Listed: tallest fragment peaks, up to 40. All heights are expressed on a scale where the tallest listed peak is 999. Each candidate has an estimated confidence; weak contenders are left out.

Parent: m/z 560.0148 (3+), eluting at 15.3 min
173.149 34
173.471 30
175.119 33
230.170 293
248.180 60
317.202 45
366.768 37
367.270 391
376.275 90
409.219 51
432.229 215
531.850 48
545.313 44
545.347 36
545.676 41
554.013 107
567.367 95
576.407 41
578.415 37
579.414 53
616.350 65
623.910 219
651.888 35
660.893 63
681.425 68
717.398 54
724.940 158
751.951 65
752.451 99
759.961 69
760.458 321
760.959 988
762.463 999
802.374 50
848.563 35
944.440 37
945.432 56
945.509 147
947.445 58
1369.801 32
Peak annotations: y1 +K[TMT6plex] 376.275, y2++ +K[TMT6plex] 367.270, y3 +D 848.563, y5++ +TI 531.850, y6++ +A 567.367, y7++ +I 623.910, y8++ +D 681.425, b1 +[TMT6plex]-S 317.202, b2 +D 432.229, b3 +I 545.313, b4 +A 616.350, b5 +T 717.398, b7 +ID 945.509, b8++ +K[TMT6plex] 651.888, precursor-H2O+++ 554.013, whole tag 230.170
Possible peptides: {"[TMT6plex]-SDIATIDK[TMT6plex]K[TMT6plex]": "99%"}
Modified residues: a TMT 6/10/11-plex tag on the N-terminus, a TMT 6/10/11-plex tag on K8 and a TMT 6/10/11-plex tag on K9
Molecular formula: C66[13C]12H135N14[15N]3O22
Calculated monoisotopic mass: 1677.0281 Da
Error: -3.3 ppm
Taxon: Chaetomium thermophilum
Measured neutral mass: 1677.023 Da

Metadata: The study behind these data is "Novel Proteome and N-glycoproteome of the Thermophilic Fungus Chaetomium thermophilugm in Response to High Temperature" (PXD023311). Sample source (organism): Thermochaetoides thermophila. Proteolysis was carried out with trypsin. MS/MS on Q Exactive Plus, fragmentation by HCD.